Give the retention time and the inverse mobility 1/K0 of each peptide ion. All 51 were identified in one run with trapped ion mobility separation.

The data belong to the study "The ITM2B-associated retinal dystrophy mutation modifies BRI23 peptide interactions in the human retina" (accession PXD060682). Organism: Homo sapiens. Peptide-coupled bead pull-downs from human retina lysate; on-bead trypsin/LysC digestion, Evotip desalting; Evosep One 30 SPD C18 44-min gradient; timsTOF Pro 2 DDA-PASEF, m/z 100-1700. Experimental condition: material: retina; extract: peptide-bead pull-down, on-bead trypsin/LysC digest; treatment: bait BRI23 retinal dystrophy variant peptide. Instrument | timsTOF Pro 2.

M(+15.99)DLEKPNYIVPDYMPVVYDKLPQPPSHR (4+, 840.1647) RT 36.5 min; 1/K0 = 1.028
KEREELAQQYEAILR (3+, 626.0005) RT 25.9 min; 1/K0 = 0.872
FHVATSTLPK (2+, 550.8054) RT 15.7 min; 1/K0 = 0.893
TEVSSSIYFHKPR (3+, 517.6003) RT 15.5 min; 1/K0 = 0.803
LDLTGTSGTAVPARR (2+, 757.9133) RT 16.8 min; 1/K0 = 1.073
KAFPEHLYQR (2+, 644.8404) RT 12.0 min; 1/K0 = 0.968
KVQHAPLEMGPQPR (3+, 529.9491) RT 11.8 min; 1/K0 = 0.814
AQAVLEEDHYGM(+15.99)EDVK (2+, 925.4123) RT 19.9 min; 1/K0 = 1.155
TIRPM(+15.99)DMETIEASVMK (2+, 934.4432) RT 31.5 min; 1/K0 = 1.152
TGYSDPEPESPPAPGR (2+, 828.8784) RT 14.1 min; 1/K0 = 1.045
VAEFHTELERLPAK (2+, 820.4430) RT 20.6 min; 1/K0 = 1.113
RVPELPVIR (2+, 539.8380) RT 24.7 min; 1/K0 = 0.890
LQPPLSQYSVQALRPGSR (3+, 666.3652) RT 30.1 min; 1/K0 = 0.944
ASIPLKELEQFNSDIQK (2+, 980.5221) RT 34.8 min; 1/K0 = 1.216
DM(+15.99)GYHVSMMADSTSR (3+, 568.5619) RT 17.5 min; 1/K0 = 0.857
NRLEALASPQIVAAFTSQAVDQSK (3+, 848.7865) RT 39.9 min; 1/K0 = 1.128
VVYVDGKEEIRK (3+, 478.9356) RT 10.2 min; 1/K0 = 0.788
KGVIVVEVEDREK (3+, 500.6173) RT 15.0 min; 1/K0 = 0.831
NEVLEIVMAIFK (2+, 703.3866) RT 42.5 min; 1/K0 = 1.050
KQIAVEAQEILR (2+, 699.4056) RT 23.9 min; 1/K0 = 1.008
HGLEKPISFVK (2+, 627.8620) RT 16.5 min; 1/K0 = 0.993
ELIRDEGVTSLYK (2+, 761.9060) RT 22.8 min; 1/K0 = 1.035
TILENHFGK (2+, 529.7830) RT 14.9 min; 1/K0 = 0.891
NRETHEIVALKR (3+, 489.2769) RT 9.1 min; 1/K0 = 0.790
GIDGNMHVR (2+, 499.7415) RT 9.5 min; 1/K0 = 0.866
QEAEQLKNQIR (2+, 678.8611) RT 10.3 min; 1/K0 = 0.979
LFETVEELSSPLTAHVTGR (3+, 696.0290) RT 36.6 min; 1/K0 = 0.929
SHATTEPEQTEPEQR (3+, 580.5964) RT 6.1 min; 1/K0 = 0.779
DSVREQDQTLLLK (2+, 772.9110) RT 20.0 min; 1/K0 = 1.059
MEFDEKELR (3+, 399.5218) RT 17.9 min; 1/K0 = 0.757
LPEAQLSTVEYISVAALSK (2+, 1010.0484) RT 42.1 min; 1/K0 = 1.225
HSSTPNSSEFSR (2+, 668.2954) RT 8.0 min; 1/K0 = 0.948
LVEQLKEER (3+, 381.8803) RT 10.2 min; 1/K0 = 0.755
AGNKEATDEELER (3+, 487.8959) RT 7.6 min; 1/K0 = 0.760
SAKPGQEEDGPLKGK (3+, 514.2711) RT 6.5 min; 1/K0 = 0.817
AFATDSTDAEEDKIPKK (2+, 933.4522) RT 12.4 min; 1/K0 = 1.176
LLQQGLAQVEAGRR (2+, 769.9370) RT 20.2 min; 1/K0 = 1.100
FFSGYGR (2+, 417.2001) RT 16.4 min; 1/K0 = 0.775
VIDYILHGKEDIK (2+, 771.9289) RT 20.9 min; 1/K0 = 1.076
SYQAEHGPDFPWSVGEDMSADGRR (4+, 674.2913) RT 31.0 min; 1/K0 = 0.924
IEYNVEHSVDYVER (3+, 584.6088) RT 21.3 min; 1/K0 = 0.851
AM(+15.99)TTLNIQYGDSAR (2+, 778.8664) RT 20.0 min; 1/K0 = 1.039
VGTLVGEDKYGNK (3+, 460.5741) RT 11.4 min; 1/K0 = 0.761
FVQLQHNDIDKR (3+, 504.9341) RT 12.2 min; 1/K0 = 0.794
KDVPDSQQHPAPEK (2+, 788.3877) RT 5.4 min; 1/K0 = 1.019
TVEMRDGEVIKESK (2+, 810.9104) RT 10.2 min; 1/K0 = 1.064
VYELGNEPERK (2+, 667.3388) RT 11.4 min; 1/K0 = 0.969
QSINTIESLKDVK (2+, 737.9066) RT 21.6 min; 1/K0 = 1.066
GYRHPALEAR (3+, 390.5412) RT 7.8 min; 1/K0 = 0.775
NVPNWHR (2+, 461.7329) RT 10.8 min; 1/K0 = 0.797
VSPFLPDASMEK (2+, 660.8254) RT 28.2 min; 1/K0 = 0.965